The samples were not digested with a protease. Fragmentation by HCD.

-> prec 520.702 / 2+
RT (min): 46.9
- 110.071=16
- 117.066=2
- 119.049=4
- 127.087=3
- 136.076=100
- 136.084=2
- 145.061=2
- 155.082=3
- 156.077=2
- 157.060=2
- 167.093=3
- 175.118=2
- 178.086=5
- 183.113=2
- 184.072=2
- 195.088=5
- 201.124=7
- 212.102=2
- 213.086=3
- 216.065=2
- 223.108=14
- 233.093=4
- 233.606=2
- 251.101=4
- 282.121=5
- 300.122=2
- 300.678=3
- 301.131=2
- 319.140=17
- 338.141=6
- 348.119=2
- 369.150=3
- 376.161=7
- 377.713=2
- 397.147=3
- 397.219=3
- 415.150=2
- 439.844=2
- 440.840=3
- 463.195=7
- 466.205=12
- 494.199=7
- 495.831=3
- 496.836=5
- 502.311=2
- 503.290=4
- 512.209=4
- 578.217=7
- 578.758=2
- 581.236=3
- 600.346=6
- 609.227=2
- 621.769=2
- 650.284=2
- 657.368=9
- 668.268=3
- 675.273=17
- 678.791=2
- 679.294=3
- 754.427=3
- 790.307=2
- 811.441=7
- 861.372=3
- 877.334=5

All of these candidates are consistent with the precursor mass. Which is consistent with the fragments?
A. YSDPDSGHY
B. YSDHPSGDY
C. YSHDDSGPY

Final answer: A, YSDPDSGHY.

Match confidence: 99%
Matched peaks: 110.071 is Imm-H | 117.066 is internal SG-CO | 136.076 is Imm-Y | 145.061 is internal SG | 167.093 is internal GH-CO | 195.088 is internal GH | 213.086 is internal DP | 223.108 is a2 | 233.093 is b2-H2O | 251.101 is b2 | 282.121 is internal SGH | 300.122 is internal SDP | 301.131 is y2-H2O | 319.140 is y2 | 338.141 is y6++ | 348.119 is b3-H2O | 376.161 is y3 | 397.147 is internal DSGH | 415.150 is internal SDPD | 463.195 is y4 | 494.199 is internal PDSGH | 578.217 is b5 | 675.273 is y6 | 790.307 is y7 | 877.334 is y8